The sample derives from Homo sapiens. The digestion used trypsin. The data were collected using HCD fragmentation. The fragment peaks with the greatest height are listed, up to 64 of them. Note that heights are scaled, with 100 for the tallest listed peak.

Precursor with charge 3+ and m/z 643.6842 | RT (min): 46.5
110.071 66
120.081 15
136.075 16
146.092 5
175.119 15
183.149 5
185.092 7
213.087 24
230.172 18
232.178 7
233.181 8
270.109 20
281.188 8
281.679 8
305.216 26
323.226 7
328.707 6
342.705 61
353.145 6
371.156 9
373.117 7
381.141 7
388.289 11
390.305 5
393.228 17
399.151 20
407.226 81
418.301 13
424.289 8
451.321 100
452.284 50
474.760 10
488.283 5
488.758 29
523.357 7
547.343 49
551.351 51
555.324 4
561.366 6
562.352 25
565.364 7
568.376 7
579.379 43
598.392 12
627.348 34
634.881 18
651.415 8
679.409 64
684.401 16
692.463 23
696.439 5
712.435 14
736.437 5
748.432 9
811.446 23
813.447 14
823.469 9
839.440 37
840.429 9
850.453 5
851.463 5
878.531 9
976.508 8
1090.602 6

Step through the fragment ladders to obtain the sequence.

The precursor is at m/z 643.6842, its charge is 3+, and its neutral mass is 1928.031 Da.

y ladder (C-terminus first), start = water + proton (19.018):
y1 451.321: +432.303 = K(+304.21)
y2 579.379: +128.058 = Q
y3 692.463: +113.084 = L/I
y? 878.531: +186.068 = a gap that fits W, or A + D, or E + G (order open)
y? 1090.602: +212.071 = a gap that fits D + P (order open)
End of the y ladder to MH+: 838.44 = a gap that this step does not resolve

We read the b series from the N-terminus, starting from a proton (1.007):
b1 452.284: +451.277 = F with the terminal +304.21
b2 551.351: +99.067 = V
b3 679.409: +128.058 = Q
b4 839.440: +160.031 = C(+57.02)

What the steps support is [TMTpro]-FVQC[Carbamidomethyl]<gap 212.071><gap 186.068>LQK[TMTpro]; they leave the rest open. Each L may be isoleucine.

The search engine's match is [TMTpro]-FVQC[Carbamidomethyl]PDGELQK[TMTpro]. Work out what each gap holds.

212.071 = PD (calculated 212.080)
186.068 = GE (calculated 186.064)
The whole peptide comes to 1928.032 Da, against 1928.031 measured.

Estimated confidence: 99%
Fragment assignments:
- y1, 451.32
- b3, 679.41
- b2, 551.35
- b1, 452.28
- y2, 579.38
- b4, 839.44
- whole tag, 305.22
- y2-NH3, 562.35
- internal-PD, 213.09
- a4, 811.45
- y3, 692.46
- internal-PDG, 270.11
- internal-PDGE, 399.15
- F immonium, 120.08
- y5, 878.53
- y2-NH3^2, 281.68
- a3, 651.42
- a1, 424.29
- a2, 523.36
- internal-PD-CO, 185.09
- internal-C[Carbamidomethyl]PD, 373.12
- y7, 1090.60
- y2-H2O, 561.37